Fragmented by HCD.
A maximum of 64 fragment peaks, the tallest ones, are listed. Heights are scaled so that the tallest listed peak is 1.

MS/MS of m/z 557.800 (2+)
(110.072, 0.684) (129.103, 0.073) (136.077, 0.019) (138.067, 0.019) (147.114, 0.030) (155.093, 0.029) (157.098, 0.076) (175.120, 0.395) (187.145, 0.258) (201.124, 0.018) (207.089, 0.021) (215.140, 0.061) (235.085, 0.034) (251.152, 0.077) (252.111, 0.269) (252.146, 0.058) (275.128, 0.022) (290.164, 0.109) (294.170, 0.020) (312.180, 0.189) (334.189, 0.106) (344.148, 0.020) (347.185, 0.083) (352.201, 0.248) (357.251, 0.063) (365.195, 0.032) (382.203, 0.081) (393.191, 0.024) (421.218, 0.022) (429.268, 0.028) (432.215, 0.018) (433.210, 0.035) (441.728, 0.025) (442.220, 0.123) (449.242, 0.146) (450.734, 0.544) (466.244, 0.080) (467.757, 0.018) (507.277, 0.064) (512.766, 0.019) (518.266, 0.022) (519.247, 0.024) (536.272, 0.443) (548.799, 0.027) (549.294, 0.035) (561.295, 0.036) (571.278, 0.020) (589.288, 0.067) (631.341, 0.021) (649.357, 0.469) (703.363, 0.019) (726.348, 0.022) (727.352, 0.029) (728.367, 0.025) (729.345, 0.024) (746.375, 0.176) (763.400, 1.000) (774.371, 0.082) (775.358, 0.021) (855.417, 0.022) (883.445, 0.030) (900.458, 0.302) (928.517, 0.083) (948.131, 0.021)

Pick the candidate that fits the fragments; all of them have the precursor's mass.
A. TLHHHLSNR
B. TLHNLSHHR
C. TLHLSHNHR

Candidate B.

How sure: secure, 99%
Explained peaks: 175.120 -> y1 | 312.180 -> y2 | 449.242 -> y3 | 536.272 -> y4 | 649.357 -> y5 | 763.400 -> y6 | 382.203 -> y6++ | 900.458 -> y7 | 450.734 -> y7++ | 507.277 -> y8++ | 215.140 -> b2 | 352.201 -> b3 | 466.244 -> b4 | 294.170 -> y2-H2O | 432.215 -> y3-NH3 | 518.266 -> y4-H2O | 519.247 -> y4-NH3 | 631.341 -> y5-H2O | 746.375 -> y6-NH3 | 441.728 -> y7-H2O++ | 442.220 -> y7-NH3++ | 334.189 -> b3-H2O | 187.145 -> a2 | 548.799 -> p-H2O++ | 201.124 -> int(LS) | 251.152 -> int(LH) | 252.111 -> int(HN) | 275.128 -> int(HH) | 365.195 -> int(LHN) | 110.072 -> immonium H